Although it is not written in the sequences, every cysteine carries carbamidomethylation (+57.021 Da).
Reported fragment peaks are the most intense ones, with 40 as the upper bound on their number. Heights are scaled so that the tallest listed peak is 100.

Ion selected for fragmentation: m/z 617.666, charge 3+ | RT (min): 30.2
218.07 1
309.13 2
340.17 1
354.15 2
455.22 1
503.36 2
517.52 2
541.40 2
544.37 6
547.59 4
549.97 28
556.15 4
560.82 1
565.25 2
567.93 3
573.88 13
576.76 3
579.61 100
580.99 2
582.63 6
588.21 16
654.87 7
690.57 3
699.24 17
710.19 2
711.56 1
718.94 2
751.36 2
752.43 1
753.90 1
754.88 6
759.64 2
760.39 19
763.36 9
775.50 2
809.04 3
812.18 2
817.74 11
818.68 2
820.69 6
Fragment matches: 699.24 -> y12^2, 763.36 -> y13^2, 579.61 -> y15^3, 817.74 -> b14^2, 588.21 -> b15^3
Likeliest peptide: DPNQPTPRERTVNKKA (60%); alternatively something unlisted (40%)
Neutral mass: 1849.976 Da

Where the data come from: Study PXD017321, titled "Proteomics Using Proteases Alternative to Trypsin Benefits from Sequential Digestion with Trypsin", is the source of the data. The specimen is from Schizosaccharomyces pombe OY26. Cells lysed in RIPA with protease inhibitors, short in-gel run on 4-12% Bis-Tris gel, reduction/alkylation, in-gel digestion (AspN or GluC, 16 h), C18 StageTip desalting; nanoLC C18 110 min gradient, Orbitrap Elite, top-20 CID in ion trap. Sample conditions: strain: oy26; material: whole cell lysate; extract: in-gel digest with AspN. enzyme=Asp-N. MS/MS on LTQ Orbitrap Elite, fragmentation by CID. The fragment scans are low resolution (about ±0.5 m/z).